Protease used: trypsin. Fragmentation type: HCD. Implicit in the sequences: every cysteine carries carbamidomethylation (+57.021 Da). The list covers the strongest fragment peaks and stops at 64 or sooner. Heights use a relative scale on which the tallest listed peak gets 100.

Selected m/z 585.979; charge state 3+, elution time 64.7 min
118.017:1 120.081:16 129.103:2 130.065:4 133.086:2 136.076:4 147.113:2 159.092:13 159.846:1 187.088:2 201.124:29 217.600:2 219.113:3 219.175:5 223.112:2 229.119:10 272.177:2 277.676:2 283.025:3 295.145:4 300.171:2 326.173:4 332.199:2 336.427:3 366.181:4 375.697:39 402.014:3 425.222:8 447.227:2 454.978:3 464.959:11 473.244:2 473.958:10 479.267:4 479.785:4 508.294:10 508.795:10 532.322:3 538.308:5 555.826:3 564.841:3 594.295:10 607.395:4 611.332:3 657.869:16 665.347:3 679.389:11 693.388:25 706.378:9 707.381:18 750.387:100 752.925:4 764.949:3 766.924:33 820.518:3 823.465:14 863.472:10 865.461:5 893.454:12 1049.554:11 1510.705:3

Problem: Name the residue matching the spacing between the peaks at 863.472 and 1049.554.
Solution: The gap comes to 186.082. The residue that fits is tryptophan (W), residue mass 186.079.

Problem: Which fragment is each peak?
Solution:
| m/z | ion |
|---|---|
| 147.113 | y1 |
| 425.222 | y3 |
| 538.308 | y4 |
| 750.387 | y6 |
| 375.697 | y6^2 |
| 863.472 | y7 |
| 1049.554 | y8 |
| 229.119 | b2 |
| 594.295 | b5 |
| 707.381 | b6 |
| 893.454 | b7 |
| 129.103 | y1-H2O |
| 201.124 | a2 |
| 865.461 | a7 |
| 219.113 | FA internal |
| 272.177 | LW-CO internal |
| 295.145 | FF internal |
| 300.171 | LW internal |
| 326.173 | IPD internal |
| 332.199 | FAL internal |
| 366.181 | FFA internal |
| 473.244 | PDLF internal |
| 479.267 | LFFA internal |
| 120.081 | imm F |
| 159.092 | imm W |

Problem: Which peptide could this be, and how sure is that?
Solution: DLFFALWIPDLFMK
Match probability: 99%
Alternative assignments: n/a